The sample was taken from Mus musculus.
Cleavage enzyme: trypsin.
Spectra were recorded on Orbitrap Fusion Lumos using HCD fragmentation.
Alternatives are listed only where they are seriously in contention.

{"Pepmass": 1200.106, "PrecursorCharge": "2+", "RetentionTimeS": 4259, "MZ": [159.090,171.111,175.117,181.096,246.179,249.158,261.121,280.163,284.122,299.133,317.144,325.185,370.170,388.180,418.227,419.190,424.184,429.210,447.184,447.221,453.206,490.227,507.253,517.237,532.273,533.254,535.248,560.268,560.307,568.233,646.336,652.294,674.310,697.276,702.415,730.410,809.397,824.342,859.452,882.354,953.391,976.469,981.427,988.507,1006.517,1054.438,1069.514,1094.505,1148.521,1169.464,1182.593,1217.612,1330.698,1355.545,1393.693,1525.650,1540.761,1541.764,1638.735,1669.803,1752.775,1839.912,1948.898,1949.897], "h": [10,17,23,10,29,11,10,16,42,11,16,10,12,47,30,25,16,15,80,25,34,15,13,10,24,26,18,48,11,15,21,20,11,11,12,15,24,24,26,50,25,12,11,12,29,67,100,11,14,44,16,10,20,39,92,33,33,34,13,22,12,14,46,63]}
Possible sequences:
1) K(ac)FELGLEFPNLPYYIDGDVK, probability 0.65
2) (ac)-KFELGLEFPNLPYYIDGDVK, probability 0.20
Localization is not certain.
Annotated peaks, assuming the first: 1069.514: y9; 1393.693: y12; 1541.764: y13 iso1; 1540.761: y13; 418.227: y4; 246.179: y2; 1006.517: b8; 859.452: b7; 533.254: y5; 447.221: b3; 809.397: y7; 1669.803: y14; 646.336: y6; 1330.698: b11; 652.294: int(PYYID); 1182.593: y10; 424.184: int(PYY); 730.410: b6; 429.210: b3-H2O; 1839.912: y16; 988.507: b8-H2O; 702.415: a6; 560.307: b4; 325.185: int(PNL); 1217.612: b10